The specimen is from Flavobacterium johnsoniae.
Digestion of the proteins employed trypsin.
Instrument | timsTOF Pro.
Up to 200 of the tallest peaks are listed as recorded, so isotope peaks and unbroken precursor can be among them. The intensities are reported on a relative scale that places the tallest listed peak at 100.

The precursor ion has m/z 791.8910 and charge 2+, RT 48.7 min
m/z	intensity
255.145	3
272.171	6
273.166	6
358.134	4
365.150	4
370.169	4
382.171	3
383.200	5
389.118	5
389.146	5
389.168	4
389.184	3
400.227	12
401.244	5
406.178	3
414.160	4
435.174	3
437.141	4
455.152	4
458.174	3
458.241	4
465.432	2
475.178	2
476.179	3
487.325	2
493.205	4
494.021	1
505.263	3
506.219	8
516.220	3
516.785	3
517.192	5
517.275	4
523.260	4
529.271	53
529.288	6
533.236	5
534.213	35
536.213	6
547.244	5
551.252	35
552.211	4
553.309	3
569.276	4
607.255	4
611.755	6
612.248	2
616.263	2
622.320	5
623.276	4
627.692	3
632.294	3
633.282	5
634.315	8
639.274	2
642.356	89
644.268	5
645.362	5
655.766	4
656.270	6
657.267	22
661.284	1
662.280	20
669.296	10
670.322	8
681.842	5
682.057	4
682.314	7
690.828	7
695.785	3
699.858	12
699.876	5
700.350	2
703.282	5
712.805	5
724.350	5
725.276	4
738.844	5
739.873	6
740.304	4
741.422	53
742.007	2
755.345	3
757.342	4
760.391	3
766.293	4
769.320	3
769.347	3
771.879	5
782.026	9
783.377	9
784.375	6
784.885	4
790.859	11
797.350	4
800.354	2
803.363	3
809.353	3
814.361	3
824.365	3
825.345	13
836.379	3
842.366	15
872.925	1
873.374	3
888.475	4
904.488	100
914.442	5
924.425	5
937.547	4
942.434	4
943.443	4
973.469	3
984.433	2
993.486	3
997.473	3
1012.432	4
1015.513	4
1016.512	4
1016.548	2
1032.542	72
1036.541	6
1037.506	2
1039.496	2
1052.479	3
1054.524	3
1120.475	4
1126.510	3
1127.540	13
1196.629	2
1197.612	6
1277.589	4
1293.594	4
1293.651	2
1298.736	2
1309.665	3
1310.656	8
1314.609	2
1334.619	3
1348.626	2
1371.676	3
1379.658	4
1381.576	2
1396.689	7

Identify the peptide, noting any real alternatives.
SVSNYQYVIEQPR (prob. 90%)

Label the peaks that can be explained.
y2-NH3 (255.145), y2 (272.171), b4-H2O (370.169), y3-NH3 (383.200), y3 (400.227), int(SNYQ) (493.205), int(YVIE) (505.263), y4 (529.271), b5-H2O (533.236), b5-NH3 (534.213), b5 (551.252), y5 (642.356), b6-H2O (661.284), b6-NH3 (662.280), y12-NH3²⁺ (739.873), y6 (741.422), prec-NH3²⁺ (783.377), b7-H2O (824.365), b7-NH3 (825.345), b7 (842.366), y7 (904.488), y8-NH3 (1015.513), y8-NH3 13C (1016.512), y8 (1032.542), b9 (1054.524), b11-H2O (1293.594), y10 (1309.665), y11-NH3 (1379.658), y11 (1396.689)

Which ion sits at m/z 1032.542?
m/z 1032.542 represents y8, namely the last 8 residues (QYVIEQPR), charge 1+.

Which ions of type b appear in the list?
b5, b7 and b9.

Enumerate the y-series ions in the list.
y2, y3, y4, y5, y6, y7, y8, y10 and y11.